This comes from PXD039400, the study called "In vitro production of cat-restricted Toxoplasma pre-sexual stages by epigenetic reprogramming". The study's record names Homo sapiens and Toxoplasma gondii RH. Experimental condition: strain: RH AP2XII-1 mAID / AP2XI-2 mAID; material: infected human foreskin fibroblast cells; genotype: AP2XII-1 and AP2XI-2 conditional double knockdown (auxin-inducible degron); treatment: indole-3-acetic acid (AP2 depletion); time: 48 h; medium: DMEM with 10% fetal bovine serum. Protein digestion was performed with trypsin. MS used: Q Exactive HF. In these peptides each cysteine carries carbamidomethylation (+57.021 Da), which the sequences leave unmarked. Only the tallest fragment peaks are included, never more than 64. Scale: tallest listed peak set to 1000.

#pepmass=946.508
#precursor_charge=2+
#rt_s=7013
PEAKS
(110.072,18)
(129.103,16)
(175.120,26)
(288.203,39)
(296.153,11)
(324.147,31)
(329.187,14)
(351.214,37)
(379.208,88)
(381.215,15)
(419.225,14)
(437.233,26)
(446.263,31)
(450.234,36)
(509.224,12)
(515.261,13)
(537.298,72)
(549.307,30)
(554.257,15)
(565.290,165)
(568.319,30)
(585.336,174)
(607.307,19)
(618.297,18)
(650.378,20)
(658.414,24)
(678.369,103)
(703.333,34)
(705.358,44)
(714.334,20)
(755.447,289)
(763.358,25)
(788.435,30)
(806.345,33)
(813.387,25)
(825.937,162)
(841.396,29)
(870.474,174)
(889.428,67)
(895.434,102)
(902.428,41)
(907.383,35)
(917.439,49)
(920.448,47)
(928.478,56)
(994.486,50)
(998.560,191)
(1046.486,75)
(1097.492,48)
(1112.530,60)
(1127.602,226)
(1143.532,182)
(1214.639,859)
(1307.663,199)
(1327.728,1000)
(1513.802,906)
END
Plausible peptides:
#1 GAIHWLSEKDAVPAEIR - 0.99
Mods: none
Explained intensity: 79%
Observed mass: 1891.001 Da
Fragment matches: 110.072 = H immonium, 175.120 = y1, 288.203 = y2, 296.153 = int. HW-CO, 324.147 = int. HW, 351.214 = a4, 379.208 = b4, 437.233 = int. IHW, 537.298 = a5, 565.290 = b5, 568.319 = y5-NH3, 585.336 = y5, 650.378 = a6, 678.369 = b6, 755.447 = y7, 825.937 = y14++, 870.474 = y8, 998.560 = y9, 1127.602 = y10, 1214.639 = y11, 1307.663 = b12, 1327.728 = y12, 1513.802 = y13